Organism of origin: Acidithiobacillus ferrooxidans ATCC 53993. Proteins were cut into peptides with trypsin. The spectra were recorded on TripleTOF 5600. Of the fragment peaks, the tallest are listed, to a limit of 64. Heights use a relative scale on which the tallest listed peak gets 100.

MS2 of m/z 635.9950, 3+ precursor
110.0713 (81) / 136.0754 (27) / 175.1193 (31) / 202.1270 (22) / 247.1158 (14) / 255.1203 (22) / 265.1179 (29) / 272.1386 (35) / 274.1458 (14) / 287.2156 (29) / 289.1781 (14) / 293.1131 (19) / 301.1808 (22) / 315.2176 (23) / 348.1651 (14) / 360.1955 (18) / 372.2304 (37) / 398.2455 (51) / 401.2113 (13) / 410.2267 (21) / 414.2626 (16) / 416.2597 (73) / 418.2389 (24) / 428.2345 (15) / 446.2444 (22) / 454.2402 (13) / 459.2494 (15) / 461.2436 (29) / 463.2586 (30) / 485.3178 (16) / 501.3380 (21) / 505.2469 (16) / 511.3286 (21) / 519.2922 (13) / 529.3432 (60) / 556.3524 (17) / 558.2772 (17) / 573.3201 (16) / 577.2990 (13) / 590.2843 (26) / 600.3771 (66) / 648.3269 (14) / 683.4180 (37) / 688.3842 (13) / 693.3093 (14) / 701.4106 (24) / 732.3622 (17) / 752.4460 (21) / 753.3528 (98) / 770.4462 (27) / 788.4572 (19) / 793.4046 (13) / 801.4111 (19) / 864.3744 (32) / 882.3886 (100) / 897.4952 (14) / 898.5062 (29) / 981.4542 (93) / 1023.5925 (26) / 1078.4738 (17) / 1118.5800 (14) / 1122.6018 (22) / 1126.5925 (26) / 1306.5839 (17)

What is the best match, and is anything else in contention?
#1 (+144.10)-GITIATSHVEYETANR (prob. 0.99)

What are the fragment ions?
| m/z | ion |
|---|---|
| 882.3886 | y7 |
| 753.3528 | y6 |
| 981.4542 | y8 |
| 110.0713 | H immonium |
| 416.2597 | b3 |
| 600.3771 | b5 |
| 529.3432 | b4 |
| 398.2455 | b3-H2O |
| 683.4180 | b6-H2O |
| 864.3744 | y7-H2O |
| 175.1193 | y1 |
| 463.2586 | b8++ |
| 265.1179 | internal EY-CO |
| 287.2156 | a2 |
| 461.2436 | y4 |
| 770.4462 | b7-H2O |
| 136.0754 | Y immonium |
| 590.2843 | y5 |
| 202.1270 | b1 |
| 511.3286 | b4-H2O |
| 293.1131 | internal EY |
| 788.4572 | b7 |
| 360.1955 | y3 |
| 1306.5839 | y11 |

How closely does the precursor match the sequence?
The computed m/z is 635.9977; the error is therefore -4.3 ppm.

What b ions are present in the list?
b1, b3, b4, b5, b7 and b8.